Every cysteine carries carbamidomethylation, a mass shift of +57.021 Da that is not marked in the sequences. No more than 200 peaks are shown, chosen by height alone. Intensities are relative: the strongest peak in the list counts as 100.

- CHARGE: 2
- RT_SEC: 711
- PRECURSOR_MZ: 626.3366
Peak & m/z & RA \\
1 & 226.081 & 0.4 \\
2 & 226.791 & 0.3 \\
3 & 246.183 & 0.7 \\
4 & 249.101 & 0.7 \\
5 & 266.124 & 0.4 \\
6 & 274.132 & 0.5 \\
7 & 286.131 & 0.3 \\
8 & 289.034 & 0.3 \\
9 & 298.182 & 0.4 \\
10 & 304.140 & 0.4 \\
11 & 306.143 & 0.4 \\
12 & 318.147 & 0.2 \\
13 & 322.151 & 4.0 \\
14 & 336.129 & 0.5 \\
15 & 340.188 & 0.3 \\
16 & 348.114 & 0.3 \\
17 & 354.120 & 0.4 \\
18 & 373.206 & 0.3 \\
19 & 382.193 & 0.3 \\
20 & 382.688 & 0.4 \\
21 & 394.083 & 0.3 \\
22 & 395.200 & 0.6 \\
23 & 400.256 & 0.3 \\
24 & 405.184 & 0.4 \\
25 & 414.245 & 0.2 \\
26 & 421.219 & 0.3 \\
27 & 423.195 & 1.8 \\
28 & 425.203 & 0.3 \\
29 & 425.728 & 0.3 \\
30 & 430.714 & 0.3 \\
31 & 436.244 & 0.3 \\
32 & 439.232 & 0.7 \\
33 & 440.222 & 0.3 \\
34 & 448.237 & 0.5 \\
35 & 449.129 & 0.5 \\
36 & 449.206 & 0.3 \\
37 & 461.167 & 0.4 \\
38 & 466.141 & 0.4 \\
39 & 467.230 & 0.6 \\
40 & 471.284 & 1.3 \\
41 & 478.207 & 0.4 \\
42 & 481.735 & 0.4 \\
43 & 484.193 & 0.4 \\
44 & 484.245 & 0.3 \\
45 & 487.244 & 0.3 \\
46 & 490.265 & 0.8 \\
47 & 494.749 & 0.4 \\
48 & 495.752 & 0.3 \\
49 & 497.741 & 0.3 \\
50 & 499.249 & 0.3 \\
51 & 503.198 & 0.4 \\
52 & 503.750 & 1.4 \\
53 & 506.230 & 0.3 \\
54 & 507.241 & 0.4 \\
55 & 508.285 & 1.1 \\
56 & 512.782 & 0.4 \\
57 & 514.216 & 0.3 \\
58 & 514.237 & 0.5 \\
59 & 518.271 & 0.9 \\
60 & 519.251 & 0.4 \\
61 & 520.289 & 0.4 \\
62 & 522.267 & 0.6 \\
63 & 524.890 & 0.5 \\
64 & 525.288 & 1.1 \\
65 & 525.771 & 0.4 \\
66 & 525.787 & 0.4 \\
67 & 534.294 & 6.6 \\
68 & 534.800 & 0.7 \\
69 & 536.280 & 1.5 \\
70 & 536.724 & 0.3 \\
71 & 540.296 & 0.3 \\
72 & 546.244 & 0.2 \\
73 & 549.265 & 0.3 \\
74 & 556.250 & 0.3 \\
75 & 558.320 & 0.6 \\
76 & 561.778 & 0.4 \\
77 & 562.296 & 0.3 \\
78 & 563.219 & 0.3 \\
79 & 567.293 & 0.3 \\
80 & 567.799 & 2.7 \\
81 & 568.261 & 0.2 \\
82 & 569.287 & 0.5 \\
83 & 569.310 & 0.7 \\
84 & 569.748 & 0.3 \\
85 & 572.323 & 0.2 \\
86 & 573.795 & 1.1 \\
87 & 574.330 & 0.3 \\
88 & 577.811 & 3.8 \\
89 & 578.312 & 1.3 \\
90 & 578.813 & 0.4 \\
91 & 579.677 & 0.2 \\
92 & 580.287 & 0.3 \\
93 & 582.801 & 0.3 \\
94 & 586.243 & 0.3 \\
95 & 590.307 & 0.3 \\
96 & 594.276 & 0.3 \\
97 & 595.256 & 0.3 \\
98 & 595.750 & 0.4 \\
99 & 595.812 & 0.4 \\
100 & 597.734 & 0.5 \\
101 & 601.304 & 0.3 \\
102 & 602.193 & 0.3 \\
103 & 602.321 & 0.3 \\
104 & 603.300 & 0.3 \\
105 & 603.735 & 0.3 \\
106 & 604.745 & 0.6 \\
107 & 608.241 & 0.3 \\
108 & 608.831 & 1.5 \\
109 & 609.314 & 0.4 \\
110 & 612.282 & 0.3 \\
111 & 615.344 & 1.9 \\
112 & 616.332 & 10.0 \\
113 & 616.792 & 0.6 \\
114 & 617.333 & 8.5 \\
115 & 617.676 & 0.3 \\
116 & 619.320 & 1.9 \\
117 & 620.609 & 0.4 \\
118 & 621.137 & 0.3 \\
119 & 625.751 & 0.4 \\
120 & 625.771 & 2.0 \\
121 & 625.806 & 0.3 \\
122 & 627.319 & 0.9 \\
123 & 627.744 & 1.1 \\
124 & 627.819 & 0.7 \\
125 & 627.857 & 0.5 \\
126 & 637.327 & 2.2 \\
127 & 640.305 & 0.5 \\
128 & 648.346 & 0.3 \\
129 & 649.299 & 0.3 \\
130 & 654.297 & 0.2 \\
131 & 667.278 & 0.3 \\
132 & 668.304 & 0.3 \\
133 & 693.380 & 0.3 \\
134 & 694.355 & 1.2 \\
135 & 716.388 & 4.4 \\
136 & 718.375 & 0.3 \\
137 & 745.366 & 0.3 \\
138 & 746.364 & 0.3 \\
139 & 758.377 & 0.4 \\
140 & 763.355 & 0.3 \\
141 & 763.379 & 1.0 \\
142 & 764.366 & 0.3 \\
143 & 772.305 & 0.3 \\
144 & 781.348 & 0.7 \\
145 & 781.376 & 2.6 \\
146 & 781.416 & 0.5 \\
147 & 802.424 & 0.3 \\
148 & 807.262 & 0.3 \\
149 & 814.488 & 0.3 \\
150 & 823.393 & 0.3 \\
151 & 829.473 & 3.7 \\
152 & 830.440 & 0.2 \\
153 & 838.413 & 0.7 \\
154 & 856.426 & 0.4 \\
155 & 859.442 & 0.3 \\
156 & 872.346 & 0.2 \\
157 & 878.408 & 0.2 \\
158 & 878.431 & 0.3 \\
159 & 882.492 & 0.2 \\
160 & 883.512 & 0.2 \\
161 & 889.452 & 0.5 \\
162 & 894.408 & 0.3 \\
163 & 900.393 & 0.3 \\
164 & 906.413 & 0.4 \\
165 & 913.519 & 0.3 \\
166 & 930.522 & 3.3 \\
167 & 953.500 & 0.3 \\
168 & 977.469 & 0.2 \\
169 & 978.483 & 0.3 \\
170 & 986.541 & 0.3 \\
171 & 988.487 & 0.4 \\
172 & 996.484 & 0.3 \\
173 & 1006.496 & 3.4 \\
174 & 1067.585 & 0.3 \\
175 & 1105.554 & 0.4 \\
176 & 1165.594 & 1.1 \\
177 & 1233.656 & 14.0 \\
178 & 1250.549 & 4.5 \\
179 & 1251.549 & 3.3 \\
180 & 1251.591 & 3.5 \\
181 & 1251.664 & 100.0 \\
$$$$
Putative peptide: PSHTLTGSPQVK, probability 0.99
Modifications: none | Calculated monoisotopic mass: 1250.6619 Da | Error: -2.6 ppm | Explained intensity: 61% | Bonds covered: 11 of 11 | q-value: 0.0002 | Species: Akkermansia muciniphila | Measured neutral mass: 1250.659 Da | Cleavage: one end was not made by the enzyme | Residues the ladder does not order: none
Assigned peaks:
- p, 1251.664
- y10^2, 534.294
- y7, 716.388
- b3, 322.151
- y11^2, 577.811
- y8, 829.473
- b10, 1006.496
- y9, 930.522
- b8, 781.376
- b6, 637.327
- y6, 615.344
- b6-18, 619.320
- b4, 423.195
- b5, 536.280
- b10^2, 503.750
- y11^2 M+1, 578.312
- y4, 471.284
- b7, 694.355
- y10-18^2, 525.288
- a5, 508.285
- b8-18, 763.379
- b5-18, 518.271
- y2, 246.183
- y10^2 M+1, 534.800
- a4, 395.200
- y5, 558.320
- b10-18^2, 494.749
- y10-18^2 M+1, 525.787
- b3-18, 304.140
- b11, 1105.554
- b4-18, 405.184
- b10-18, 988.487
- y11^2 M+2, 578.813
- internal-TLTG, 373.206
- b9-18^2, 430.714
- b8-18^2, 382.193
- b9, 878.431
- y10, 1067.585

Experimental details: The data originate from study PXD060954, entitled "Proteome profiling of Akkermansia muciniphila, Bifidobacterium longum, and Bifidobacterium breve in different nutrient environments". The sample derives from Akkermansia muciniphila ATCC BAA-835. The protease here was trypsin. Data were collected on timsTOF Pro.